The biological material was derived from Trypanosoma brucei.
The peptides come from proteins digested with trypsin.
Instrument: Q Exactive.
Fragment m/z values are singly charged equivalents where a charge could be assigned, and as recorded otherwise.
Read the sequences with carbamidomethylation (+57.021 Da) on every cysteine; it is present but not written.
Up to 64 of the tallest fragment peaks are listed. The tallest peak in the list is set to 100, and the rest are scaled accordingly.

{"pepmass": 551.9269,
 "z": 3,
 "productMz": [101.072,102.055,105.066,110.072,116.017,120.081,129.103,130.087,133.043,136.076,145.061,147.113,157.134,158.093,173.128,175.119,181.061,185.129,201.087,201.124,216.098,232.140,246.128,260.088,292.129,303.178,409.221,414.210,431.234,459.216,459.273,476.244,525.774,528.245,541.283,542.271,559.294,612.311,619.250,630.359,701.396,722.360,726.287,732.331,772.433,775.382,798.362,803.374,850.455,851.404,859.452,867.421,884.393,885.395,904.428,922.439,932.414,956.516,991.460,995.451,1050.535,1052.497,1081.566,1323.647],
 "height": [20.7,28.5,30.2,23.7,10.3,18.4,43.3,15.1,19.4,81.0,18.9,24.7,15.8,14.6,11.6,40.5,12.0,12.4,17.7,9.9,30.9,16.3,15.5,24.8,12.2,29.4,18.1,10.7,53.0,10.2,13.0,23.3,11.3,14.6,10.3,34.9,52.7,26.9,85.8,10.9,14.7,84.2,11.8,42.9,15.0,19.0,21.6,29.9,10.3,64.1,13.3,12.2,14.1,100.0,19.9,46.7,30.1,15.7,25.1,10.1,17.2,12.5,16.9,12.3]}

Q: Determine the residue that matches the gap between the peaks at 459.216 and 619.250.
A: The spacing of 160.034 matches cysteine (C) with carbamidomethylation, whose residue mass is 160.031.

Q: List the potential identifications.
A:
1. KSGDACIAEYQQAGR - almost certain

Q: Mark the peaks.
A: 175.119: y1, 232.140: y2, 303.178: y3, 431.234: y4, 559.294: y5, 722.360: y6, 851.404: y7, 922.439: y8, 459.216: b5, 619.250: b6, 732.331: b7, 803.374: b8, 932.414: b9, 158.093: y1-17, 414.210: y4-17, 542.271: y5-17, 904.428: y8-18, 775.382: a8, 145.061: int(SG), 157.134: int(IA-28), 185.129: int(IA), 201.087: int(AE), 260.088: int(SGD), 292.129: int(YQ), 101.072: imm. Q, 102.055: imm. E, 133.043: imm. C(cam), 136.076: imm. Y

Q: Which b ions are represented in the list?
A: b5, b6, b7, b8 and b9.